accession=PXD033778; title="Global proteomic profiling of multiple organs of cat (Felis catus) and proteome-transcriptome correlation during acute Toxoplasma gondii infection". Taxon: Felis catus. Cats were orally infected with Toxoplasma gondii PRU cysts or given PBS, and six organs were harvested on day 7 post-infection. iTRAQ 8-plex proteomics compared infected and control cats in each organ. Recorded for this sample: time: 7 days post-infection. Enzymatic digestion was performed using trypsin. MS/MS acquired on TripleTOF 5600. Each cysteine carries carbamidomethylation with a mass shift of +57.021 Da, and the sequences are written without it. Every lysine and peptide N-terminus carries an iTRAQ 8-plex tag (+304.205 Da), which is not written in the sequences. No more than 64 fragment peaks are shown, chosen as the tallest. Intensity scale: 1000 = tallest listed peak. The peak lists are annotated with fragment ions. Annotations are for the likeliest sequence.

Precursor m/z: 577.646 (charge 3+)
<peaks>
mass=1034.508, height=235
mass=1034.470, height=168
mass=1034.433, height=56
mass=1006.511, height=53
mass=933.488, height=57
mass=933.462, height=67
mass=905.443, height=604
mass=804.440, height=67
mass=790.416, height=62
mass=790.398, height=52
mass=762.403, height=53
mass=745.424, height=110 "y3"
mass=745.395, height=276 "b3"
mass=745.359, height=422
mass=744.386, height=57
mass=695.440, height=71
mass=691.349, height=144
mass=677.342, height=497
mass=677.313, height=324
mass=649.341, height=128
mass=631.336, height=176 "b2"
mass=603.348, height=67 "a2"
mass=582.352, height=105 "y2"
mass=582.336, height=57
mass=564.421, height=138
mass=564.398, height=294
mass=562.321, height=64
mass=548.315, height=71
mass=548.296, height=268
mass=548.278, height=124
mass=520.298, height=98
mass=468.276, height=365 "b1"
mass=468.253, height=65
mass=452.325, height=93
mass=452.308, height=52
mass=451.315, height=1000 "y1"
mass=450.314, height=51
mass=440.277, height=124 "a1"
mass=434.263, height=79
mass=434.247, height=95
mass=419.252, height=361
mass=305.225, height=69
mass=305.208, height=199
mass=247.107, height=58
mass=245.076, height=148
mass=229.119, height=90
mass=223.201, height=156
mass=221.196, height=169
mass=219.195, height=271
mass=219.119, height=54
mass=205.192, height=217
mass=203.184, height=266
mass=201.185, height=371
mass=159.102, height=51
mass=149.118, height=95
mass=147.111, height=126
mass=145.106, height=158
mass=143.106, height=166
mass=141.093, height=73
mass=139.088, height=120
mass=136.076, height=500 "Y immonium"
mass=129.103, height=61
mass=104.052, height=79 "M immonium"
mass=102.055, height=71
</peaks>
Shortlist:
* YYNIQYMK (confidence 0.99)
Calculated mass: 1729.9323 Da
Matched intensity: 26%
Bonds covered: 6 of 7
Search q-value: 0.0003
From protein: Myomesin 3 (MYOM3, A0ABI7YN94)
Organism: Felis catus
Neutral mass: 1729.916 Da